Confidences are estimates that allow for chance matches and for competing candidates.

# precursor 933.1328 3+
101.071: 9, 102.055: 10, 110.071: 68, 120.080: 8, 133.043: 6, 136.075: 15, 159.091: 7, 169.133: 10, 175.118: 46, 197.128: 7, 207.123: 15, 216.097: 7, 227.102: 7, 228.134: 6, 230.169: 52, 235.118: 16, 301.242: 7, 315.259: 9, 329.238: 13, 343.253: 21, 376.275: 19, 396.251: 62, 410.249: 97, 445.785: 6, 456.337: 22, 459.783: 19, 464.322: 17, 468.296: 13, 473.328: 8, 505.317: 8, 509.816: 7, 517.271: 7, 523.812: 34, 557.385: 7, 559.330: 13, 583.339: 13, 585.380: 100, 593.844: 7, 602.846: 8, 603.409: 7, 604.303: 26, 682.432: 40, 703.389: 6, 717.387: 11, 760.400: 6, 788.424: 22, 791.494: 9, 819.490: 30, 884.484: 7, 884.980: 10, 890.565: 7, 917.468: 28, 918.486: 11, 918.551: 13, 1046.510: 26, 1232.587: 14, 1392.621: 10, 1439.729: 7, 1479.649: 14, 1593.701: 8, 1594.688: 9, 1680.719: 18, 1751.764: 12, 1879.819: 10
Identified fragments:
* 175.118 = y1
* 517.271 = y4
* 604.303 = y5
* 717.387 = y6
* 788.424 = y7
* 917.468 = y8
* 1046.510 = y9
* 1232.587 = y10
* 1392.621 = y11
* 1479.649 = y12
* 1593.701 = y13
* 1680.719 = y14
* 1751.764 = y15
* 1879.819 = y16
* 343.253 = b1
* 456.337 = b2
* 585.380 = b3
* 682.432 = b4
* 819.490 = b5
* 410.249 = b5++
* 918.551 = b6
* 459.783 = b6++
* 523.812 = b7++
* 559.330 = b8++
* 602.846 = b9++
* 703.389 = b11++
* 593.844 = b9-H2O++
* 315.259 = a1
* 557.385 = a3
* 791.494 = a5
* 890.565 = a6
* 207.123 = int. PH-CO
* 216.097 = int. SQ
* 227.102 = int. EP
* 228.134 = int. VQ
* 235.118 = int. PH
* 101.071 = imm(Q)
* 102.055 = imm(E)
* 110.071 = imm(H)
* 133.043 = imm(C(cam))
* 159.091 = imm(W)
* 230.169 = cleaved tag
Sequence: (tmt)-LIEPHVQASNSC(cam)WEEAISQVDR [0.99]
Chemical formula: C117[13C]4H190N33[15N]O40S | Explained intensity: 77% | Bonds covered: 19 of 21 | From protein: Vezatin (Vezt, Q5XI52) | Protein positions: 481-502 | Species: Rattus norvegicus | Order not shown by the fragments: Q19-D21

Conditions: The sample was obtained from Rattus norvegicus. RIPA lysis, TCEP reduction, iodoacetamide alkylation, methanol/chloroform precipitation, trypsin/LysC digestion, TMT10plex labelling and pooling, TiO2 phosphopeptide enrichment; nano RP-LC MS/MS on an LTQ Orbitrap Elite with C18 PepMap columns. Experimental condition: strain: INS-1E; material: cell lysate; medium: Krebs-Ringer bicarbonate HEPES buffer; extract: TiO2 phosphopeptide-enriched; multiplexed conditions: high glucose 16.7 mM and low glucose 2.5 mM at 5, 30 and 60 min. Protease for the digest: trypsin. Recorded on LTQ Orbitrap Elite.